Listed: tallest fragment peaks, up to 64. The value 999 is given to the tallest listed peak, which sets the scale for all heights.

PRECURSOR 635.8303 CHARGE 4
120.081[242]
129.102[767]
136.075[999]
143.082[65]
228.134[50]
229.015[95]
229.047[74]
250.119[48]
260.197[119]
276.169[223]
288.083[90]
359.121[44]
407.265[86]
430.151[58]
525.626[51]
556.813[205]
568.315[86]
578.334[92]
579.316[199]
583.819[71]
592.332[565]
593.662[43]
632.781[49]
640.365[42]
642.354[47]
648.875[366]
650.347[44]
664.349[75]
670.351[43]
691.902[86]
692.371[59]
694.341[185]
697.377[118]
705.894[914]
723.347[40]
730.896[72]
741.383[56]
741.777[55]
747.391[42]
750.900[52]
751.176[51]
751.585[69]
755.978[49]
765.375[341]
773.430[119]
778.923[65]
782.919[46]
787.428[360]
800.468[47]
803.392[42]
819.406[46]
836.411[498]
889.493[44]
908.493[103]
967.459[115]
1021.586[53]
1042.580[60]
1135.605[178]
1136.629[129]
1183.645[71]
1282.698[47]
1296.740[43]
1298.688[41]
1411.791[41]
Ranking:
* KFPNRLNLEAINYMAADGDFKI | 0.99
Matched intensity: 65%
Backbone bonds with an ion: 12 of 21
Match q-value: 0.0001
Source protein: Galectin-1 (LGALS1, P09382)
Residues: 108-129
Organism: Homo sapiens
Measured neutral mass: 2539.292 Da
Residues the ladder does not order: K1-F2, P3-E9, G18-D19, K21-I22
Fragment annotation: 120.081 -> imm F, 136.075 -> imm Y, 143.082 -> int. AA, 228.134 -> int. LN, 260.197 -> y2, 276.169 -> b2, 288.083 -> int. DGD, 359.121 -> int. ADGD, 407.265 -> y3, 556.813 -> b9^2+, 579.316 -> y5, 583.819 -> b10-NH3^2+, 592.332 -> b10^2+, 640.365 -> b11-NH3^2+, 648.875 -> b11^2+, 694.341 -> y6, 697.377 -> b12-NH3^2+, 705.894 -> b12^2+, 765.375 -> y7, 787.428 -> b13^2+, 836.411 -> y8, 967.459 -> y9, 1183.645 -> b10, 1296.740 -> b11

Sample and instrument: Material from Homo sapiens was analysed. Experimental condition: material: frontal cortex; clinical group: Alzheimer's disease. Digestion was done with Lys-N. Tandem mass spectra were obtained on Orbitrap Eclipse by means of HCD fragmentation.